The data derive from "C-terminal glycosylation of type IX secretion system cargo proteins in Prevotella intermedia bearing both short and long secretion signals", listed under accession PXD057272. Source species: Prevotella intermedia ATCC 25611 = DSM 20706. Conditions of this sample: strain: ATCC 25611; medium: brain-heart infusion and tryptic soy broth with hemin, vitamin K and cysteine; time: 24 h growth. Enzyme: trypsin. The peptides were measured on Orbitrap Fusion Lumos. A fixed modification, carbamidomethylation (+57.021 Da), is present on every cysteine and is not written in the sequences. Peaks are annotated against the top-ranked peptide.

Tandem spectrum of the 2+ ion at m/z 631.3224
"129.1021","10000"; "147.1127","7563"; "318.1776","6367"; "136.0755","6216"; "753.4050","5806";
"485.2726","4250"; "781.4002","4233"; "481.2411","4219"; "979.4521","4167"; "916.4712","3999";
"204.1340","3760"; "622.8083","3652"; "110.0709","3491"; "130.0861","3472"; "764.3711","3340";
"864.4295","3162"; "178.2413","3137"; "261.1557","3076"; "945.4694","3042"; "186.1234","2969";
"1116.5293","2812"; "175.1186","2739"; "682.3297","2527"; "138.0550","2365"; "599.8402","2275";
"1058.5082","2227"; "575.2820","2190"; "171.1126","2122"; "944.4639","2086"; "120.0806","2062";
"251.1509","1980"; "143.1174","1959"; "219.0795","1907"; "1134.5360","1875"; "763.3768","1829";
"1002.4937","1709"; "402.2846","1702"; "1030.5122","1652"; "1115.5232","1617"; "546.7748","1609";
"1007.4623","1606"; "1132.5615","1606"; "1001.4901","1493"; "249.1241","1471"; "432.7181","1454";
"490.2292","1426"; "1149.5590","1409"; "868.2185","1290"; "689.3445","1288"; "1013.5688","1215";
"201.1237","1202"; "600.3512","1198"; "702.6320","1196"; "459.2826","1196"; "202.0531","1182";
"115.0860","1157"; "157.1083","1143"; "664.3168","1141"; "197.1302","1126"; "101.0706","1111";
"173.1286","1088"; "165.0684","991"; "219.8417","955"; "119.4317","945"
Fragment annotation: 147.11 -> y1 +K | 204.13 -> y2 +G | 261.16 -> y3 +G | 318.18 -> y4 +G | 481.24 -> y5 +Y | 682.33 -> b6 | 781.40 -> b7 +V | 944.46 -> b8 +Y | 1001.49 -> b9 +G | 1058.51 -> b10 +G | 1115.52 -> b11 +G | 129.10 -> y1-18 | 130.09 -> y1-17 | 186.12 -> y2-18 | 664.32 -> b6-18 | 764.37 -> b7-17 | 753.41 -> a7 | 916.47 -> a8 | 1030.51 -> a10 | 622.81 -> precursor-17^2 | 120.08 -> immonium F | 136.08 -> immonium Y | 1002.49 -> b9 M+1
ID: RFGSFSVYGGGK 0.99
Elemental formula: C58H84N16O16
Theoretical neutral mass: 1260.6251 Da
Error: +4.1 ppm
Backbone bonds with an ion: 6 of 11
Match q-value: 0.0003
Precursor neutral mass: 1260.630 Da
Stretches of unproven order: R1-S6